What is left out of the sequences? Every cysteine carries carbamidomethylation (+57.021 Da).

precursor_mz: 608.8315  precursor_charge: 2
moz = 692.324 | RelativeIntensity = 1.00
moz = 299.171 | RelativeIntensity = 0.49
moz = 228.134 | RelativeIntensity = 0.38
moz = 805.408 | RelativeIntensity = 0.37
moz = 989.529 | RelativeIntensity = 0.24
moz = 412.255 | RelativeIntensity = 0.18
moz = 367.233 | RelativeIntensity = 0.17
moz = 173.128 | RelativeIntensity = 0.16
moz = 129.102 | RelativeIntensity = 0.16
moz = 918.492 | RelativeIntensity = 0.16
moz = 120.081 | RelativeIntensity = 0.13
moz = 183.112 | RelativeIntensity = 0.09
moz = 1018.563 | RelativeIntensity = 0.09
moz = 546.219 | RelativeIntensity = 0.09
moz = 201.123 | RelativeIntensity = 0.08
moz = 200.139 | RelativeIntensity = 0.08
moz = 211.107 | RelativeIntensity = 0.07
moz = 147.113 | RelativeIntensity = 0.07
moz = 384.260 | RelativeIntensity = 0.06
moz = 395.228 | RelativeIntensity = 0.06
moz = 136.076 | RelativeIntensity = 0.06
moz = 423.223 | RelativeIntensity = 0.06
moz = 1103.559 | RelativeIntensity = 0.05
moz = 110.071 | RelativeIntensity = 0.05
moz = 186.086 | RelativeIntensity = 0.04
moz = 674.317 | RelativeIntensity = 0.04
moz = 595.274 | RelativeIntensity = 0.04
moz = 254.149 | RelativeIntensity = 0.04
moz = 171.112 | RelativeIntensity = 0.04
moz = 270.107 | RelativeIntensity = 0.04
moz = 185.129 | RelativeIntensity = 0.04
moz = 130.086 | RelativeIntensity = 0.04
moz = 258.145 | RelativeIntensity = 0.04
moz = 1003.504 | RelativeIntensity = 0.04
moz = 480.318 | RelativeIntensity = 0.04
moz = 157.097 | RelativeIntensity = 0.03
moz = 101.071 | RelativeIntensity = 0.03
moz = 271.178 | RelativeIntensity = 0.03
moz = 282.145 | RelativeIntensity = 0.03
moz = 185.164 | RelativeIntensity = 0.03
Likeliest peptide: LNALLPGDFEK (0.50) / LNALIPGDFEK (0.50)
The I/L forms fit the peaks equally well.
Neutral mass: 1215.648 Da
Assigned peaks (first sequence):
mz,ion
147.113,y1
423.223,y3
595.274,y5
692.324,y6
805.408,y7
918.492,y8
989.529,y9
228.134,b2
299.171,b3
412.255,b4
129.102,y1-H2O
130.086,y1-NH3
258.145,y2-H2O
674.317,y6-H2O
211.107,b2-NH3
282.145,b3-NH3
395.228,b4-NH3
200.139,a2
271.178,a3
384.260,a4
185.129,int(AL)
186.086,int(NA)
270.107,int(PGD)
546.219,int(PGDFE)
120.081,immonium F

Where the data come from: Enzyme: trypsin. The peptide ions were fragmented by HCD; the mass spectrometer was Orbitrap Exploris 480.